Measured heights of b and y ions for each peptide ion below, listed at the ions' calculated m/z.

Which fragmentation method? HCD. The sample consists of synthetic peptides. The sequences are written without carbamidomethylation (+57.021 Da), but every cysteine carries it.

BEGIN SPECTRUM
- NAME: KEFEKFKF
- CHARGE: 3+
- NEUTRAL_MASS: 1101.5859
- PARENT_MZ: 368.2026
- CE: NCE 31
m/z        Height [%] assignment
166.086    100        y1
258.145    24         b2
294.181    86         y2
405.213    71         b3
423.231    10         y6++
441.250    43         y3
534.256    14         b4
569.345    24         y4
698.387    38         y5
809.419    14         b6
END SPECTRUM

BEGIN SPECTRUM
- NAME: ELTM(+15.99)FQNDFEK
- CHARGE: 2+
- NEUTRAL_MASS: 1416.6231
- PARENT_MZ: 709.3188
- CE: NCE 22
m/z        Height [%] assignment
147.113    18         y1
243.134    15         b2
276.155    13         y2
344.182    7          b3
423.224    13         y3
491.217    7          b4
537.732    23         y8++
538.251    23         y4
588.255    100        y9++
638.285    7          b5
644.798    7          y10++
652.294    39         y5
766.344    3          b6
780.352    36         y6
880.387    2          b7
927.421    59         y7
995.414    2          b8
1074.456   18         y8
1175.504   23         y9
1271.525   3          b10
END SPECTRUM

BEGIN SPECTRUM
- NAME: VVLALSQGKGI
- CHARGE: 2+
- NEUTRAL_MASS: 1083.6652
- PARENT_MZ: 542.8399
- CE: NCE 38
m/z        Height [%] assignment
132.102    3          y1
189.123    4          y2
199.144    100        b2
312.228    27         b3
317.218    19         y3
351.711    2          y7++
374.240    26         y4
383.265    9          b4
502.298    6          y5
589.330    20         y6
702.414    11         y7
773.452    13         y8
886.536    12         y9
985.604    1          y10
END SPECTRUM

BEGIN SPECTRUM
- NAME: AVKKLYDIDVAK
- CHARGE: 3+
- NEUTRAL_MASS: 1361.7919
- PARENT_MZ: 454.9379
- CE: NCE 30
m/z        Height [%] assignment
147.113    88         y1
171.113    31         b2
218.150    47         y2
270.697    3          b5++
273.168    4          y5++
299.208    3          b3
317.218    39         y3
352.229    4          b6++
409.742    21         b7++
412.213    2          y7++
427.303    5          b4
432.245    47         y4
466.284    6          b8++
523.798    56         b9++
532.803    25         y9++
540.387    10         b5
545.329    41         y5
573.332    7          b10++
596.850    100        y10++
608.850    7          b11++
646.385    15         y11++
660.356    39         y6
703.450    7          b6
818.477    11         b7
823.420    21         y7
931.561    2          b8
936.504    29         y8
1046.588   17         b9
1064.599   14         y9
1145.656   2          b10
END SPECTRUM

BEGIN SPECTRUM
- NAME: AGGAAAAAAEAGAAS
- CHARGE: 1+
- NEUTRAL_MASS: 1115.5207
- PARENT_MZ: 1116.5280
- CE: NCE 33
m/z        Height [%] assignment
129.066    1          b2
177.087    2          y2
186.087    5          b3
257.124    24         b4
305.146    2          y4
328.162    52         b5
376.183    3          y5
399.199    97         b6
470.236    100        b7
541.273    70         b8
576.262    1          y7
612.310    25         b9
741.353    19         b10
812.390    5          b11
869.411    7          b12
940.448    2          b13
END SPECTRUM

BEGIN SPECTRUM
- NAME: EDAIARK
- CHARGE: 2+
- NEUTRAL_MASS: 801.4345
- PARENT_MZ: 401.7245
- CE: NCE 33
m/z        Height [%] assignment
147.113    7          y1
244.171    10         y4++
245.077    16         b2
279.690    12         y5++
303.214    10         y2
316.114    5          b3
337.203    6          y6++
374.251    100        y3
487.335    49         y4
558.372    47         y5
656.336    6          b6
673.399    17         y6
END SPECTRUM

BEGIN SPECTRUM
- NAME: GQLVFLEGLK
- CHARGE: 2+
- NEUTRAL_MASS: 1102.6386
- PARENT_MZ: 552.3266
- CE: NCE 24
m/z        Height [%] assignment
147.113    5          y1
186.087    100        b2
299.171    51         b3
317.218    7          y3
398.240    14         b4
403.245    1          y7++
446.261    7          y4
459.787    5          y8++
523.816    2          y9++
545.308    3          b5
559.345    13         y5
658.392    2          b6
706.413    85         y6
805.482    87         y7
918.566    98         y8
957.540    2          b9
END SPECTRUM

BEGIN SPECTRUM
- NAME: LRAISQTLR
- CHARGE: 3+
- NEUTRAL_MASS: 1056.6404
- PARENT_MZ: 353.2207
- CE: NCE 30
m/z        Height [%] assignment
175.119    59         y1
270.192    38         b2
271.176    23         b5++
288.203    38         y2
335.206    11         b6++
341.230    74         b3
389.251    100        y3
454.314    65         b4
517.309    26         y4
541.346    24         b5
604.341    15         y5
END SPECTRUM

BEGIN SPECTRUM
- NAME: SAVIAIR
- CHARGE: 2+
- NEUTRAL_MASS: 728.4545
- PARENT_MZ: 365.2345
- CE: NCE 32
m/z        Height [%] assignment
159.076    38         b2
175.119    31         y1
236.666    2          y4++
258.145    11         b3
288.203    8          y2
359.240    63         y3
472.324    100        y4
571.393    61         y5
642.430    6          y6
END SPECTRUM